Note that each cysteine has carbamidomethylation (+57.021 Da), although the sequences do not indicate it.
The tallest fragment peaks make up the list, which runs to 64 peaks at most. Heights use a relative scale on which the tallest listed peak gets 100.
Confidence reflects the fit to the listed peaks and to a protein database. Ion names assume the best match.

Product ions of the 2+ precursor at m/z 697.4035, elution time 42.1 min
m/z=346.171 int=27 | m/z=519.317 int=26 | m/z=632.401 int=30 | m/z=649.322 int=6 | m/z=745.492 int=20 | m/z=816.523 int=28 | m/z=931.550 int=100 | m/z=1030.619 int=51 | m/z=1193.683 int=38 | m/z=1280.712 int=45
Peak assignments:
519.317	y5
632.401	y6
649.322	b6
745.492	y7
816.523	y8
931.550	y9
1030.619	y10
1193.683	y11
1280.712	y12
Call: ISYVDAILGTTLK [very strong, 99%]
Modifications: none
Molecular formula: C64H108N14O20
Calculated monoisotopic mass: 1392.7864 Da
Precursor error: +4.3 ppm
Matched intensity: 93%
Bonds covered: 8 of 12
Order not shown by the fragments: G9-K13

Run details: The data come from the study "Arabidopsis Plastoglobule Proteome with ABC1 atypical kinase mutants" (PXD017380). Organism of origin: Arabidopsis thaliana. Sample conditions: strain: Col-0; time: 2.5 weeks growth; medium: soil, 16 hour photoperiod. The protein sample was treated with trypsin for digestion. Spectra from Q Exactive.